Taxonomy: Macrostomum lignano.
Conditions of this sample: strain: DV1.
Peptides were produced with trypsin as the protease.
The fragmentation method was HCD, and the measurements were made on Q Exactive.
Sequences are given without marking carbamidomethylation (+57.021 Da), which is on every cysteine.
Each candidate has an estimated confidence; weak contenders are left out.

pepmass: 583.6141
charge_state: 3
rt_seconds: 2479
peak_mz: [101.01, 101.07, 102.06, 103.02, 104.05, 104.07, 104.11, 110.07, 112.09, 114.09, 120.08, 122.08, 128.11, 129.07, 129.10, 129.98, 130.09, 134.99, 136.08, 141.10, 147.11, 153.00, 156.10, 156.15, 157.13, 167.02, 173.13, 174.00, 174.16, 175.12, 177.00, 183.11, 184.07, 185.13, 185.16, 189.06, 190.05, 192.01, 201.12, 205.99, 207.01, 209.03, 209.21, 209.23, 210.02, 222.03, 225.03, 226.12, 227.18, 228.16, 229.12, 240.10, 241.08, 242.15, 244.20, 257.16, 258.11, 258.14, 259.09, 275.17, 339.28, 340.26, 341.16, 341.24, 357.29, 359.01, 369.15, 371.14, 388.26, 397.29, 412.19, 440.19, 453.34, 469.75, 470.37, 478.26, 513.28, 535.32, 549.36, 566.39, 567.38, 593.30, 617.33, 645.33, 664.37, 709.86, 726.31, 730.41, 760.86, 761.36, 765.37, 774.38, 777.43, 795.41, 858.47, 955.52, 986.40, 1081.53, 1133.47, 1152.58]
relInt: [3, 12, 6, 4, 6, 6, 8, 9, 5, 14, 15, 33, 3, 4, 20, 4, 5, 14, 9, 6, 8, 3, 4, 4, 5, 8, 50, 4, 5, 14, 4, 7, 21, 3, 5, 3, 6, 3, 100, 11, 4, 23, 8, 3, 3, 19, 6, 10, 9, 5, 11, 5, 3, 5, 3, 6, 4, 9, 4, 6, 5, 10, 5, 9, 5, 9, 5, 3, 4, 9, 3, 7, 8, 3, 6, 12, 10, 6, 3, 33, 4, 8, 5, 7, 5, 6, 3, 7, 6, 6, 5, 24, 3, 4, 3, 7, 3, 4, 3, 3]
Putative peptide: DLGSSHASQAMEFLQK (confidence 99%)
Theoretical neutral mass: 1747.8199 Da | Error: +0.3 ppm | Explained intensity: 29% | Cleavages seen: 9 of 15 | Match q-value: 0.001 | Order taken from the database: D1-L2, G3-H6, S8-A10
Peak assignments: [(147.11, "y1"), (275.17, "y2"), (388.26, "y3"), (535.32, "y4"), (664.37, "y5"), (795.41, "y6"), (1081.53, "y9"), (1152.58, "y10"), (760.86, "y14^2"), (229.12, "b2"), (129.10, "y1-H2O"), (130.09, "y1-NH3"), (257.16, "y2-H2O"), (201.12, "a2"), (258.14, "a3"), (369.15, "internal GSSH"), (101.07, "immonium Q"), (102.06, "immonium E"), (104.05, "immonium M"), (110.07, "immonium H"), (120.08, "immonium F"), (761.36, "y14^2 isotope")]